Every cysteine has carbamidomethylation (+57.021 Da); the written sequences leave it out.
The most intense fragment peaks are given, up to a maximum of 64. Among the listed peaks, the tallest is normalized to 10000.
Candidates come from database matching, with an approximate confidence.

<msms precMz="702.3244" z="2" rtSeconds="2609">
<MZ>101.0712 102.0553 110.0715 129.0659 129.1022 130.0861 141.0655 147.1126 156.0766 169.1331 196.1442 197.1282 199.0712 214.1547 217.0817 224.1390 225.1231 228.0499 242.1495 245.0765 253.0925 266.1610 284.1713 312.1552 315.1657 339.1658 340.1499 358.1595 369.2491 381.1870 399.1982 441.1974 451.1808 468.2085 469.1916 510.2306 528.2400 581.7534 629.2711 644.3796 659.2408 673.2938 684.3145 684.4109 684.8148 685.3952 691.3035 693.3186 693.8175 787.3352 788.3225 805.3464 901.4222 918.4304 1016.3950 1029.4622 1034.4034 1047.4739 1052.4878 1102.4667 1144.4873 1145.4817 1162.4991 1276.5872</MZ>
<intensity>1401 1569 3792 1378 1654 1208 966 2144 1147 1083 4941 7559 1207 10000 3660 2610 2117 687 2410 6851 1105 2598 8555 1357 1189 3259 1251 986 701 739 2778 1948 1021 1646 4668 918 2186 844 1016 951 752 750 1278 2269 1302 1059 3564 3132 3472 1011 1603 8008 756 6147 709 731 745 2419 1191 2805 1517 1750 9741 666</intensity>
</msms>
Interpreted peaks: 147.1126 -> y1 | 284.1713 -> y2 | 399.1982 -> y3 | 528.2400 -> y4 | 691.3035 -> y5 | 805.3464 -> y6 | 918.4304 -> y7 | 1047.4739 -> y8 | 1162.4991 -> y9 | 581.7534 -> y9^2 | 242.1495 -> b2 | 629.2711 -> b10^2 | 129.1022 -> y1-18 | 130.0861 -> y1-17 | 266.1610 -> y2-18 | 381.1870 -> y3-18 | 510.2306 -> y4-18 | 673.2938 -> y5-18 | 787.3352 -> y6-18 | 788.3225 -> y6-17 | 1029.4622 -> y8-18 | 1144.4873 -> y9-18 | 1145.4817 -> y9-17 | 224.1390 -> b2-18 | 225.1231 -> b2-17 | 339.1658 -> b3-18 | 340.1499 -> b3-17 | 468.2085 -> b4-18 | 469.1916 -> b4-17 | 1102.4667 -> b9-18 | 101.0712 -> a1 | 214.1547 -> a2 | 693.3186 -> p-18^2 | 693.8175 -> p-17^2 | 217.0817 -> int N(+0.98)E-28 | 245.0765 -> int N(+0.98)E | 253.0925 -> int DH | 358.1595 -> int LN(+0.98)E | 102.0553 -> immonium E | 110.0715 -> immonium H
Top candidate: QLN(+0.98)EINYEDHK, confident, 99%
Modifications: deamidation on N3
Molecular formula: C60H90N16O23
Mass error: -1.6 ppm
Protein: Complement factor B (CFB, P00751)
Organism: Homo sapiens
Residues the ladder does not order: Q1-L2

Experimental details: The sample was prepared from Homo sapiens. Sample conditions: extract: depleted plasma, basic reversed-phase peptide fraction; fraction: 1. Proteins were digested with trypsin. Peptide fragmentation: HCD.